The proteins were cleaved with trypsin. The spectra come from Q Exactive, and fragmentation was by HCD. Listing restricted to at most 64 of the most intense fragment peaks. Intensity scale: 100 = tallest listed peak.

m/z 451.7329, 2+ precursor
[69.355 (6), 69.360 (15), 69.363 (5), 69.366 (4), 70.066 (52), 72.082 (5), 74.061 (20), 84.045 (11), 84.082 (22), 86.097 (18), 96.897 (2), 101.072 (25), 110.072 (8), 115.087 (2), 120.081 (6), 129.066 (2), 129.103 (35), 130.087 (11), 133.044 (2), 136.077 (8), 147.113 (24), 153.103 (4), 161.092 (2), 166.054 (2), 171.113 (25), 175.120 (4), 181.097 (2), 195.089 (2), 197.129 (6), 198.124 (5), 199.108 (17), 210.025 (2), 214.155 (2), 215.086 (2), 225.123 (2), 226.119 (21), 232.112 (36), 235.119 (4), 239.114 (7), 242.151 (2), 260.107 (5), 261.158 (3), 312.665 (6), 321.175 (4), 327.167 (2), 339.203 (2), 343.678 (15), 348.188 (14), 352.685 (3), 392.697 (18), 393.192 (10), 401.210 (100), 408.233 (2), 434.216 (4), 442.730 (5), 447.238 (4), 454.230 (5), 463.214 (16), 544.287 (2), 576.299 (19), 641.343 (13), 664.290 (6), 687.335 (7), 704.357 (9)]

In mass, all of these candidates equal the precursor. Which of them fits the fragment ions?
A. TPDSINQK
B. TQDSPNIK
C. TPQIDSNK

C - TPQIDSNK.

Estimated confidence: 0.99
Annotated peaks: 147.113 is y1 | 261.158 is y2 | 348.188 is y3 | 463.214 is y4 | 232.112 is y4 2+ | 576.299 is y5 | 704.357 is y6 | 352.685 is y6 2+ | 401.210 is y7 2+ | 199.108 is b2 | 327.167 is b3 | 129.103 is y1-H2O | 130.087 is y1-NH3 | 687.335 is y6-NH3 | 343.678 is y6-H2O 2+ | 392.697 is y7-NH3 2+ | 181.097 is b2-H2O | 74.061 is a1 | 171.113 is a2 | 442.730 is precursor-H2O 2+ | 198.124 is internal-PQ-CO | 214.155 is internal-QI-CO | 226.119 is internal-PQ | 242.151 is internal-QI | 339.203 is internal-PQI | 454.230 is internal-PQID | 70.066 is imm(P) | 84.045 is imm(Q-NH3) | 84.082 is imm(K-NH3) | 86.097 is imm(L/I) | 101.072 is imm(Q)